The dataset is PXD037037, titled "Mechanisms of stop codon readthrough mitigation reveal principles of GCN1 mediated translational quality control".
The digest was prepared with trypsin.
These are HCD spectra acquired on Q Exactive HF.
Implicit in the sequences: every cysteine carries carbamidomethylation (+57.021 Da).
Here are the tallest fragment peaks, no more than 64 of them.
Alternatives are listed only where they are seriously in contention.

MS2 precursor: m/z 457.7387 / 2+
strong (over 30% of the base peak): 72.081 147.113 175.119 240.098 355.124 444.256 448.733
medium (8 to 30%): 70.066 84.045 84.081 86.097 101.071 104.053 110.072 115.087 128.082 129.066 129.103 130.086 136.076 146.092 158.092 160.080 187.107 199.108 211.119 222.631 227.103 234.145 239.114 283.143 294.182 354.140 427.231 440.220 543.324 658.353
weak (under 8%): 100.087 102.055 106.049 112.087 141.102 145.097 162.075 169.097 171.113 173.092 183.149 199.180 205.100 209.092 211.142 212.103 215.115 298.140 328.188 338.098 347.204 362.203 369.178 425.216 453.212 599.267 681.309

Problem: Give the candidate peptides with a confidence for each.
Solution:
1) QQDVPTAR: confident

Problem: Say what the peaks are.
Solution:
175.119 y1
347.204 y3
444.256 y4
222.631 y4++
543.324 y5
658.353 y6
158.092 y1-NH3
427.231 y4-NH3
239.114 b2-H2O
240.098 b2-NH3
354.140 b3-H2O
355.124 b3-NH3
453.212 b4-H2O
101.071 a1
448.733 p-H2O++
145.097 internal-TA-CO
171.113 internal-PT-CO
173.092 internal-TA
199.108 internal-PT
70.066 immonium P
72.081 immonium V
84.045 immonium Q-NH3
112.087 immonium R-NH3

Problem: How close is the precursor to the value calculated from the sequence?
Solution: The error is +1.2 ppm, given a calculated m/z of 457.7381.

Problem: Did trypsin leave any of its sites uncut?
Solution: No site was missed.

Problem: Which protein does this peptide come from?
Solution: Peroxidase skpo-1 (skpo-1, Q20616, Caenorhabditis elegans), residues 67 to 74.